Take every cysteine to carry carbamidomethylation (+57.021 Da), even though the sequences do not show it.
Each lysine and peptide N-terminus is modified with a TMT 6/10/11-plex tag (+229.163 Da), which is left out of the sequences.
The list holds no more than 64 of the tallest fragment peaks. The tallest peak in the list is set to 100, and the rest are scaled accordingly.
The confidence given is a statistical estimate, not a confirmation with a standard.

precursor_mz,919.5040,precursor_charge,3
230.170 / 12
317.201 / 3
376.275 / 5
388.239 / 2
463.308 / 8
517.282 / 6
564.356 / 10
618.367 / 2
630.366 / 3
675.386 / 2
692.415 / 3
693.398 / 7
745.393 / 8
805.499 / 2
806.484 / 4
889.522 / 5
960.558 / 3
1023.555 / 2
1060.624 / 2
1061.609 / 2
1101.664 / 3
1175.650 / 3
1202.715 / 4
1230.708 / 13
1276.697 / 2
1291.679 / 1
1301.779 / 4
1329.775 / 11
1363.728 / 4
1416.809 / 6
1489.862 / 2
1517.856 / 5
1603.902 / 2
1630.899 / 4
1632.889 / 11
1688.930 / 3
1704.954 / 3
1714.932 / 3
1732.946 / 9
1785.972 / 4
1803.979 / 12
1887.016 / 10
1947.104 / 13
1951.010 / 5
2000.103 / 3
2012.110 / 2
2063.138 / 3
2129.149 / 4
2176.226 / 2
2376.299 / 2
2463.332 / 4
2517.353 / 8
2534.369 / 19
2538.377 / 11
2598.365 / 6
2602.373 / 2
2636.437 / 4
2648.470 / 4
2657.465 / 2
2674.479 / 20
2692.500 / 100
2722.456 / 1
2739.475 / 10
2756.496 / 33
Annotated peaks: [(376.275, "y1"), (463.308, "y2"), (564.356, "y3"), (693.398, "y4"), (806.484, "y5"), (317.201, "b1"), (388.239, "b2"), (517.282, "b3"), (630.366, "b4"), (1101.664, "b6"), (1230.708, "b7"), (1329.775, "b8"), (1416.809, "b9"), (1517.856, "b10"), (1732.946, "b12"), (1803.979, "b13"), (1951.010, "b14"), (675.386, "y4-H2O"), (889.522, "y6-CH4SO"), (960.558, "y7-CH4SO"), (1061.609, "y8-CH4SO"), (1175.650, "y9-CH4SO"), (1276.697, "y10-CH4SO"), (1363.728, "y11-CH4SO"), (2063.138, "y15-CH4SO"), (2176.226, "y16-CH4SO"), (2376.299, "y18-CH4SO"), (1714.932, "b12-H2O"), (1785.972, "b13-H2O"), (1887.016, "b14-CH4SO"), (2000.103, "b15-CH4SO"), (1023.555, "b15-H2O^2"), (2129.149, "b16-CH4SO"), (1202.715, "a7"), (1301.779, "a8"), (1489.862, "a10"), (1704.954, "a12"), (2756.496, "parent"), (230.170, "intact tag")]
Best match: SAELNKEVSTNTAM(ox)IQ(deam)TSK (prob. 0.50); SAELNKEVSTNTAM(ox)IQTSK with an M+1 precursor (prob. 0.35); SAELNKEVSTN(deam)TAM(ox)IQTSK (prob. 0.10)
Source protein: Keratin, type I cytoskeletal 13 (KRT13, P13646) | Protein positions: 300-318 | Taxon: Homo sapiens

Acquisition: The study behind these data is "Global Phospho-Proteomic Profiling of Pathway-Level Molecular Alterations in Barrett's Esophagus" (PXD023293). Material from Homo sapiens was analysed. Experimental condition: material: esophageal biopsy; multiplexed: Barrett's esophagus, paired adjacent normal and non-Barrett's control biopsies. The digest was prepared with trypsin. Measurements were performed with Q Exactive HF-X as the instrument. Peaks come from MaxQuant's processed lists, in which most multiply charged fragments are given as 1+.